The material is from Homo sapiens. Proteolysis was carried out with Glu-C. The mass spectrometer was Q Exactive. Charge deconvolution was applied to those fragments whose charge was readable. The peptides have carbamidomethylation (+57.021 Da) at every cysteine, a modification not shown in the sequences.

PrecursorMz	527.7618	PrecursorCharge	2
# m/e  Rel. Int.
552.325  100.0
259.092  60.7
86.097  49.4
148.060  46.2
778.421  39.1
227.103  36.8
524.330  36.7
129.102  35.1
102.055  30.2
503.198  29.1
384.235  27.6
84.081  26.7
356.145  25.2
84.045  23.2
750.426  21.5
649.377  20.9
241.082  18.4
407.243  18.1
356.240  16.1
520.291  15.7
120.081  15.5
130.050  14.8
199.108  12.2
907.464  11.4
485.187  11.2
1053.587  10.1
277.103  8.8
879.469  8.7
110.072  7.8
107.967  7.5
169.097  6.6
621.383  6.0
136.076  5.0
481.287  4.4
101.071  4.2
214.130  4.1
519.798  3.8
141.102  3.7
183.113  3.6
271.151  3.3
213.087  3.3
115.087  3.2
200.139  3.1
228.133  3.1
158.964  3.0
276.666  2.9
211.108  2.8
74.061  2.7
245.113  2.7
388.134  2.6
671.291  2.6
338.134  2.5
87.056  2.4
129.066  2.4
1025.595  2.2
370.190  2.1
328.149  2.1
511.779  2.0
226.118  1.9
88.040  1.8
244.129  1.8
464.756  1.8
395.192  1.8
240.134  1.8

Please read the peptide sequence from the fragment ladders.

The precursor at m/z 527.7618, charge 2+, has a neutral mass of 1053.509 Da.

With water plus a proton (19.018) as the starting point, the y ladder from the C-terminus reads:
y1 148.060: +129.042 = E
y2 277.103: +129.043 = E
y4 503.198: +226.095 = maybe E + P; order not shown
y6 671.291: +168.093 = maybe A + P; order not shown
From the final y ion to the full peptide (MH+): 383.23 = a stretch that the mass alone does not identify

b series from the N-terminal end, starting value H+ (1.007):
b2 214.130: +213.123 = maybe G + R, or N + V; order not shown
b3 271.151: +57.021 = G
b4 384.235: +113.084 = L/I
b5 481.287: +97.052 = P
b6 552.325: +71.038 = A
b7 649.377: +97.052 = P
b8 778.421: +129.044 = E
b9 907.464: +129.043 = E
Last b ion to whole peptide (MH+, less water): 129.04 = E

Result: <gap 213.123>GLPAPEEE, incomplete where a mass is shown. Leu and Ile weigh the same, so both are written L.

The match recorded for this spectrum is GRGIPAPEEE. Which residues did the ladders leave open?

Gap 213.123 -> GR (213.123)
The whole peptide comes to 1053.509 Da, against 1053.509 measured.

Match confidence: 0.99
Annotation: 84.045 imm E-18; 86.097 imm L/I; 102.055 imm E; 130.050 y1-18; 141.102 int. PA-28; 148.060 y1; 169.097 int. PA; 199.108 int. PE-28; 214.130 b2; 227.103 int. PE; 259.092 y2-18; 271.151 b3; 276.666 b6^2+; 277.103 y2; 338.134 int. PEE-18; 356.145 int. PEE; 356.240 a4; 384.235 b4; 388.134 y3-18; 395.192 int. PAPE; 481.287 b5; 485.187 y4-18; 503.198 y4; 524.330 a6; 552.325 b6; 621.383 a7; 649.377 b7; 671.291 y6; 750.426 a8; 778.421 b8; 879.469 a9; 907.464 b9